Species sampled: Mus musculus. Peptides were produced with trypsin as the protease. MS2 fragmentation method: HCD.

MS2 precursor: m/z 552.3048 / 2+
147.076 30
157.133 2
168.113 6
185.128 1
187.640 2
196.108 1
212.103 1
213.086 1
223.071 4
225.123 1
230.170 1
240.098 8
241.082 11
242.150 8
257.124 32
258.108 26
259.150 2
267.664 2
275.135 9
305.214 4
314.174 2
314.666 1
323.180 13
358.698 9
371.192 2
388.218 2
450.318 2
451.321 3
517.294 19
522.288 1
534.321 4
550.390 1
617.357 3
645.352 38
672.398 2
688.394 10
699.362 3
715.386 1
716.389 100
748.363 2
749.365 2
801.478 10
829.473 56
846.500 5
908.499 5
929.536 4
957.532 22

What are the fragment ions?
y1 +Q 147.076 | y2 +Q 275.135 | y3 +L 388.218 | b2 +(+304.21)-PD 517.294 | b3 +Q 645.352 | b4 +A 716.389 | b5 +L 829.473 | b6 +Q 957.532 | y2-H2O 257.124 | y2-NH3 258.108 | y3-NH3 371.192 | b4-NH3 699.362 | a3 617.357 | a4 688.394 | a5 801.478 | a6 929.536 | AL-CO internal 157.133 | AL internal 185.128 | LQ internal 242.150 | tag ion 305.214

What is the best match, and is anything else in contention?
(+304.21)-PDQALQQ (confidence 98%)